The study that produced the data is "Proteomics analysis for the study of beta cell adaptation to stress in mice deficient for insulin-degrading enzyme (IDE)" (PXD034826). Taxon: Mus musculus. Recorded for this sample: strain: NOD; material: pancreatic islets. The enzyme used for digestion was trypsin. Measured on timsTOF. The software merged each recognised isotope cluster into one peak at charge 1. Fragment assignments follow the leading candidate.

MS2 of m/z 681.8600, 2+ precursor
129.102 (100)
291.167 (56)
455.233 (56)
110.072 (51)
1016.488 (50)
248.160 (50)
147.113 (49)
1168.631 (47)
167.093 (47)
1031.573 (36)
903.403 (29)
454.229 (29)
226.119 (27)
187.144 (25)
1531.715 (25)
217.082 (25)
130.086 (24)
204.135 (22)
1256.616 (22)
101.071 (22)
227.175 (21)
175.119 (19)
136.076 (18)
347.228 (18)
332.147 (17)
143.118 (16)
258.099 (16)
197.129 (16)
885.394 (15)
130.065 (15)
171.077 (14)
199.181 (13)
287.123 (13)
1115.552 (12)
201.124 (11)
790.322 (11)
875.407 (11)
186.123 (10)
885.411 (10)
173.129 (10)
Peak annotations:
m/z 147.113: y1
m/z 248.160: y2
m/z 347.228: y3
m/z 1031.573: y10
m/z 1168.631: y11
m/z 332.147: b2
m/z 790.322: b7
m/z 903.403: b8
m/z 1016.488: b9
m/z 1115.552: b10
m/z 129.102: y1-H2O
m/z 130.086: y1-NH3
m/z 885.394: b8-H2O
m/z 167.093: a1
m/z 875.407: a8
m/z 173.129: SI-CO internal
m/z 199.181: IL-CO internal
m/z 201.124: SI internal
m/z 227.175: IL internal
m/z 101.071: imm Q
m/z 110.072: imm H
Assignment: (cam)-HHGQEGSILVTK
Confidence: low, 55%
Alternative assignments: H(cam)HGQEGSILVTK [very low, 30%]
The fragments leave the site open.
Protein match: Mannose-1-phosphate guanylyltransferase catalytic subunit beta (Gmppb, Q8BTZ7)
Location: 126-137
Observed mass: 1361.705 Da